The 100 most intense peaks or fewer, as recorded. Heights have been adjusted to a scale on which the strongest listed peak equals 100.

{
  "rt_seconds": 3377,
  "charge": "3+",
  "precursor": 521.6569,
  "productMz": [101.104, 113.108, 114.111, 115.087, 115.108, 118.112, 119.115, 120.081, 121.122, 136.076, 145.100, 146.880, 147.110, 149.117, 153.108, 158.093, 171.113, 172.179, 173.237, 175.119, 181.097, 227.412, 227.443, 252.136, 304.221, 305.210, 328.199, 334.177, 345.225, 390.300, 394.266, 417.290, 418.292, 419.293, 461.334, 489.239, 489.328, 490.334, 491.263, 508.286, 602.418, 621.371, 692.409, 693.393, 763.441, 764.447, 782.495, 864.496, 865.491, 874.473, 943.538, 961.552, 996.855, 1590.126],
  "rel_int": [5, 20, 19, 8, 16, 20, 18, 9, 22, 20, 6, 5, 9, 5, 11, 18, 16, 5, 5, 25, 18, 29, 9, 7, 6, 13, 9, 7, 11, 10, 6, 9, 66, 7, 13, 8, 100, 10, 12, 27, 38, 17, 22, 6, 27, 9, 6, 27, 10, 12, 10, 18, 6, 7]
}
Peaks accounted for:
y1 +R	175.119
y3 +GL	345.225
y4 +Y	508.286
y5 +L	621.371
y6 +A	692.409
y7 +A	763.441
y8 +T	864.496
y9 +P	961.552
b1 +(itraq8)-L	418.292
b2 +A	489.328
b3 +L	602.418
y1-17	158.093
y3-17	328.199
y4-17	491.263
y9-18	943.538
b5-18	782.495
a1	390.300
a2	461.334
int. GL	171.113
int. LYG	334.177
Imm-Y	136.076
cleaved tag	305.210
reporter ion	113.108
reporter ion	114.111
reporter ion	115.108
reporter ion	118.112
reporter ion	119.115
reporter ion	121.122
b1 iso1	419.293
b2 iso1	490.334
y7 iso1	764.447
Candidate peptides:
1) (itraq8)-LALPTAALYGLR (99%)
Mass error: -0.6 ppm | Bonds covered: 10 of 11 | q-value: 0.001 | Source protein: Tensin-2 (TNS2, A0A452DSA4) | Location: 697-708 | Species: Capra hircus | Measured neutral mass: 1561.949 Da

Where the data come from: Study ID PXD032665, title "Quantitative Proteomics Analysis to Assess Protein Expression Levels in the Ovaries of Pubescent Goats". Taxon: Capra hircus. The study compares ovarian protein abundance between prepubertal and pubertal goats of an indigenous breed to find proteins linked to puberty onset. Left ovaries from three prepubertal and three pubertal goats were labelled with iTRAQ, pooled and analysed together by LC-MS/MS. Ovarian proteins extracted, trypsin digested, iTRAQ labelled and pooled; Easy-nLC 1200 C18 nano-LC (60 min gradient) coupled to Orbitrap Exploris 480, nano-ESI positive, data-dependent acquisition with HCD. Sample conditions: strain: Anhui white goat; material: ovary; itraq mix: prepubertal and pubertal ovaries. Protease for the digest: trypsin.